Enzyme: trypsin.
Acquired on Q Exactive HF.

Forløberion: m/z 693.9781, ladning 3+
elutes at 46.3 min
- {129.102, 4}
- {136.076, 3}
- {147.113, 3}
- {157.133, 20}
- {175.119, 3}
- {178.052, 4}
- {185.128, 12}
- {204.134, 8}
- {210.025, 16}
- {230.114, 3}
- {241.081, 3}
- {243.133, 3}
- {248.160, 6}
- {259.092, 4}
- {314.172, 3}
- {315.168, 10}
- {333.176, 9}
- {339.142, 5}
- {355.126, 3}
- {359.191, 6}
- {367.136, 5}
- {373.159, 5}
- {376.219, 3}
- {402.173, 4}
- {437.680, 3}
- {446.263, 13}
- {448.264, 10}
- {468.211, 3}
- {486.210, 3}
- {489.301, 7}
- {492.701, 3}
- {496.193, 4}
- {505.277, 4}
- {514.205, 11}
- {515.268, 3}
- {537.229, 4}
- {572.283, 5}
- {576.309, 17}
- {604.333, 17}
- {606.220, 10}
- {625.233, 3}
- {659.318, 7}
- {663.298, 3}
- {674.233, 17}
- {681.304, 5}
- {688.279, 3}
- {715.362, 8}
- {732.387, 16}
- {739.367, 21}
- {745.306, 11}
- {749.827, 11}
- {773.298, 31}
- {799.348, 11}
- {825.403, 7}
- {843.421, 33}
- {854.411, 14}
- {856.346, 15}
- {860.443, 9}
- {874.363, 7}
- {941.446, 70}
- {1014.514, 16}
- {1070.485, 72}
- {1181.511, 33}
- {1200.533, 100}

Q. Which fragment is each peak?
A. y1 at 147.113, y2 at 248.160, y3 at 376.219, y4 at 489.301, y5 at 604.333, y6 at 732.387, y7 at 860.443, b4 at 367.136, b5 at 514.205, b6 at 674.233, b7 at 773.298, b8 at 874.363, b8^2 at 437.680, b10^2 at 537.229, y1-H2O at 129.102, y3-NH3 at 359.191, y6-NH3 at 715.362, y7-NH3 at 843.421, y9-CH4SO at 1014.514, b5-H2O at 496.193, b8-H2O at 856.346, b9-H2O^2 at 492.701, a4 at 339.142, a5 at 486.210, a7 at 745.306

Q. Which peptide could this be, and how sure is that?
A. {"GDGHFC(+57.02)VTQAM(+15.99)QQDLQTK": "99%"}